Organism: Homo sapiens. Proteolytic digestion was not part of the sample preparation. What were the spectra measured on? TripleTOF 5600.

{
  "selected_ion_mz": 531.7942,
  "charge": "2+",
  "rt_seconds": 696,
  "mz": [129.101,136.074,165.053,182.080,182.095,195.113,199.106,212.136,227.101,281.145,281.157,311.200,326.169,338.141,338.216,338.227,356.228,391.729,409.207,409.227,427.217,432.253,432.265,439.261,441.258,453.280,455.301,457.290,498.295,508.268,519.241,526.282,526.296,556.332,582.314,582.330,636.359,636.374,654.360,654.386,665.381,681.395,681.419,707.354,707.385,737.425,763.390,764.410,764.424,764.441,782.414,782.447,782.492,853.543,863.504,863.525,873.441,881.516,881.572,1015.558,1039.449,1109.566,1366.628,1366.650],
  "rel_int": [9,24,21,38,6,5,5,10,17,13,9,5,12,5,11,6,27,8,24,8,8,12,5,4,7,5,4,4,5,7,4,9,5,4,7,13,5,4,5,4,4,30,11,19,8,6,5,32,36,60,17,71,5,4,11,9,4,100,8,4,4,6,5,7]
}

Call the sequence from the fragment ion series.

Since the precursor at m/z 531.7942 has charge 2+, its neutral mass is 1061.574 Da.

y ions, from the C-terminus, starting at water plus a proton (19.018):
y1 182.080: +163.062 = Y
y2 281.145: +99.065 = V
y 707.354: +426.209 = a gap of unknown composition
From the final y ion to the whole peptide (MH+): 355.23 = a gap of unknown composition

b fragments, read from the N-terminus, starting with one proton (1.007):
b 356.228: +355.221 = a gap of unknown composition
b 453.280: +97.052 = P
b 582.330: +129.050 = E
b 681.395: +99.065 = V
b 782.447: +101.052 = T
b 881.516: +99.069 = V
From the final b ion to the whole peptide (MH+ minus water): 163.05 = Y

From these steps alone: (355.221 Da)PEVTVY.

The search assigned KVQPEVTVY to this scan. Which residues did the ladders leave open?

- KVQ: calculated 355.222, observed 355.221
The peptide's calculated mass is 1061.576 Da.

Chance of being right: 0.99
Explained peaks: imm(Y) at 136.074 | y1 at 182.080 | int(PE-28) at 199.106 | int(PE) at 227.101 | y2 at 281.145 | int(PEV) at 326.169 | b3-18 at 338.216 | b3 at 356.228 | b7^2+ at 391.729 | int(PEVT) at 427.217 | b8-18^2+ at 432.253 | b8^2+ at 441.258 | b4 at 453.280 | int(PEVTV) at 526.282 | b5 at 582.330 | b6 at 681.395 | y6 at 707.354 | b7-18 at 764.424 | b7 at 782.447 | b8-18 at 863.504 | b8 at 881.516